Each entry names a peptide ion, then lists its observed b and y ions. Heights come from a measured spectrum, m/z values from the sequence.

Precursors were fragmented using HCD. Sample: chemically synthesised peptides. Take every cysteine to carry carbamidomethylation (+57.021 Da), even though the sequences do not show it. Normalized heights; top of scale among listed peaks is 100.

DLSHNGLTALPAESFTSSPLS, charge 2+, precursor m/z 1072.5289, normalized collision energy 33
110.0706	6	Imm-H
219.1339	12	y2
229.1183	2	b2
316.1867	100	y3
403.2187	20	y4
453.2092	9	b4
511.7669	2	b10++
560.2933	3	b11++
567.2521	14	b5
591.2985	3	y6
624.2736	13	b6
737.3577	26	b7
738.3668	10	y7
838.4053	11	b8
909.4424	44	b9
1022.5266	87	b10
1119.5793	2	b11
1122.5314	13	y11
1190.6165	5	b12
1319.6591	5	b13
1406.6910	2	b14
1407.7002	2	y14

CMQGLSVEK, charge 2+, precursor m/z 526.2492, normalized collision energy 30
147.1128	23	y1
276.1554	24	y2
292.0784	41	b2
375.2238	11	y3
380.7136	1	y7++
420.1370	18	b3
446.2339	2	y8++
462.2558	33	y4
477.1584	5	b4
575.3399	10	y5
590.2425	1	b5
632.3614	100	y6
677.2745	1	b6
760.4199	87	y7
891.4604	25	y8
905.3856	1	b8

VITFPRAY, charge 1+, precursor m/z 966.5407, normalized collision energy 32
213.1598	52	b2
314.2074	86	b3
506.2722	100	y4
653.3406	33	y5
714.4297	86	b6
754.3882	28	y6
785.4669	32	b7

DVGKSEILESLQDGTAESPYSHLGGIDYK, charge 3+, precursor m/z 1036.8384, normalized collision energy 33
147.1128	30	y1
215.1026	17	b2
272.1241	5	b3
310.1761	100	y2
400.2191	10	b4
421.7346	5	b8++
425.2031	27	y3
486.2558	7	b9++
487.2511	18	b5
529.7719	7	b10++
595.3086	13	y5
616.2937	27	b6
625.3142	32	y11++
652.3301	63	y6
668.8303	25	y12++
729.3777	41	b7
733.3515	6	y13++
736.3674	6	b14++
765.4141	40	y7
768.8701	9	y14++
842.4618	25	b8
847.9047	9	y16++
902.4730	27	y8
905.4182	7	y17++
971.5044	25	b9
989.5051	31	y9
1058.5364	20	b10
1069.5055	9	y20++
1152.5684	14	y10
1171.6205	11	b11
1190.5688	17	y22++
1249.6212	55	y11
1336.6532	39	y12
1465.6958	22	y13
1536.7329	21	y14

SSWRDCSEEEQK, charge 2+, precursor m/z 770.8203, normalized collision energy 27
147.1128	33	y1
275.1714	51	y2
404.2140	17	y3
504.6956	3	b8++
517.2518	9	b4
533.2566	22	y4
569.2169	14	b9++
632.2787	21	b5
633.7382	19	b10++
662.2991	6	y5
683.7883	5	y10++
697.7675	7	b11++
727.3043	7	y11++
749.3312	7	y6
792.3093	9	b6
879.3414	8	b7
909.3618	15	y7
1008.3840	42	b8
1024.3888	9	y8
1137.4265	54	b9
1266.4691	100	b10
1366.5692	8	y10
1394.5277	48	b11

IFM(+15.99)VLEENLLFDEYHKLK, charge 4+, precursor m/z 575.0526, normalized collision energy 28
147.1128	7	y1
260.1969	5	y2
261.1598	7	b2
388.2918	6	y3
398.2169	1	y9+++
408.1952	32	b3
435.9116	1	y10+++
466.7455	13	y7++
507.2636	37	b4
525.3508	6	y4
540.2797	97	y8++
596.8217	100	y9++
620.3477	19	b5
653.3637	27	y10++
688.4141	5	y5
710.3852	23	y11++
749.3902	16	b6
774.9065	18	y12++
817.4567	7	y6
839.4278	12	y13++
878.4328	9	b7
895.9698	4	y14++
932.4836	15	y7
945.5040	4	y15++
992.4758	12	b8
1079.5520	13	y8
1105.5598	4	b9
1192.6361	3	y9

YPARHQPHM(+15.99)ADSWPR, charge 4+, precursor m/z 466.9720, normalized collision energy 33
136.5895	5	y2++
175.1190	27	y1
229.6292	1	y3++
261.1234	5	b2
272.1717	98	y2
313.1639	2	b5++
329.8351	5	b8+++
366.1772	1	y6++
377.1932	6	b6++
378.8469	5	b9+++
414.1891	1	y10+++
425.7196	3	b7++
439.6949	1	y7++
458.2510	17	y3
488.2616	3	b4
494.2490	18	b8++
508.2244	9	y8++
511.9091	1	y12+++
535.5881	17	y13+++
545.2831	72	y4
556.7507	15	y9++
567.7667	6	b9++
567.9391	100	y14+++
603.2853	3	b10++
620.7800	1	y10++
625.3205	6	b5
660.3100	28	y5
660.7988	8	b11++
689.3094	2	y11++
704.3148	5	b12++
731.3471	35	y6
753.3791	12	b6
797.3544	2	b13++
878.3825	11	y7
987.4908	1	b8
1015.4414	2	y8
1112.4941	2	y9